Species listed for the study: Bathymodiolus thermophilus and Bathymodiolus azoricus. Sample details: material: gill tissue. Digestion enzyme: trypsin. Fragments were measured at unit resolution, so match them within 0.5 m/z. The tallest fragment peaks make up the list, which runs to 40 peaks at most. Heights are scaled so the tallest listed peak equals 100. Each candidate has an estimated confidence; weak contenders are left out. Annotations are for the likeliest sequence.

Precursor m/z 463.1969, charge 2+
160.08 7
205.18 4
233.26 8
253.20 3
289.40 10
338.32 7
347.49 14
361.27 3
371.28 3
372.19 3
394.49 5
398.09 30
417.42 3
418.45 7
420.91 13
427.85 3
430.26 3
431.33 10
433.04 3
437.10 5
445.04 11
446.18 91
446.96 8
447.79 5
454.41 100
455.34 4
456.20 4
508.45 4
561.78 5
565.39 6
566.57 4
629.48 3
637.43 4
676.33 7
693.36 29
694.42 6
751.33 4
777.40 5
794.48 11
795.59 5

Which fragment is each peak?
205.18 a2, 233.26 b2, 289.40 y2, 347.49 y5++, 361.27 b3, 398.09 y6++, 418.45 y3, 454.41 p-H2O++, 508.45 b4, 565.39 y4, 637.43 b5, 676.33 y5-NH3, 693.36 y5, 694.42 y5 isotope, 751.33 b6, 777.40 y6-NH3, 794.48 y6, 795.59 y6 isotope

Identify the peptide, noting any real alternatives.
MTQM(+15.99)ENR
Probability: 99%